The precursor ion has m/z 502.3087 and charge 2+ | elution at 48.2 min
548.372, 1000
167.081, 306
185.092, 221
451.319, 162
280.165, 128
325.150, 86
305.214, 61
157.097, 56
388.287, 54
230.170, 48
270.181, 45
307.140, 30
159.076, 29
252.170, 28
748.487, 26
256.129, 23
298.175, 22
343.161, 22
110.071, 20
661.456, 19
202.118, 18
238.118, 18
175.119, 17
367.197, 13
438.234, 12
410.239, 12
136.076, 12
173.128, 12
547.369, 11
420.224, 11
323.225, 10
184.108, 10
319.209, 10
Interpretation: SAPSIPK(tmtpro)
Confidence in the match: confident, 98%
Alternative assignments: none found
Modified residues: a TMTpro tag on K7
Chemical formula: C39[13C]7H79N9[15N]2O13
Mass error: -0.6 ppm
Cleavages seen: 5 of 6
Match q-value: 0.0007
Taxon: Mus musculus
Neutral mass: 1002.603 Da
Order not shown by the fragments: S1-A2
Fragment ions: int(PS-CO) 157.097 | b2 159.076 | int(PS-H2O) 167.081 | int(PS) 185.092 | b3-H2O 238.118 | b3 256.129 | int(PSI-H2O) 280.165 | int(PSI) 298.175 | tag ion 305.214 | b4-H2O 325.150 | b4 343.161 | b5-H2O 438.234 | y1 451.319 | y2 548.372 | y3 661.456 | y4 748.487

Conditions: Organism(s): Mus musculus. Experimental condition: material: chondrocytes; extract: total protein (unenriched); fraction: 09. Cleaved with trypsin. Acquisition was done on Orbitrap Fusion Lumos.